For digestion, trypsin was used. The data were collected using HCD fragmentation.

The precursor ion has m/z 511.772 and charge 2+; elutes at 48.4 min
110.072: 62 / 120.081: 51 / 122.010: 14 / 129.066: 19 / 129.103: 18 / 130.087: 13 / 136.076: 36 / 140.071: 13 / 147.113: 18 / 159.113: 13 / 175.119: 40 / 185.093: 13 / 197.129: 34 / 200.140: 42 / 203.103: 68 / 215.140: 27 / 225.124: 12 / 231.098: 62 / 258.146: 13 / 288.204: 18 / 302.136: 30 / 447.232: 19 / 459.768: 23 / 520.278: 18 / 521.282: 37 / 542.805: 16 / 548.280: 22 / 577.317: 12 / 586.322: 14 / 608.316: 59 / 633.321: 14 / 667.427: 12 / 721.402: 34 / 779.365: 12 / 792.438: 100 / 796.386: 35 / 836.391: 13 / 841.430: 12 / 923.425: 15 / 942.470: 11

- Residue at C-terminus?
  That is arginine (R).

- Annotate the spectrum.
  175.119 → y1
521.282 → y4
608.316 → y5
721.402 → y6
792.438 → y7
231.098 → b2
302.136 → b3
203.103 → a2
120.081 → imm. F

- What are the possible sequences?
  TEALSQAFR
Certainty: 0.90

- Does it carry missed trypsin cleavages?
  None.

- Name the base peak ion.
  The identity of the m/z 792.438 peak is y7: the last 7 residues (ALSQAFR), charge 1+.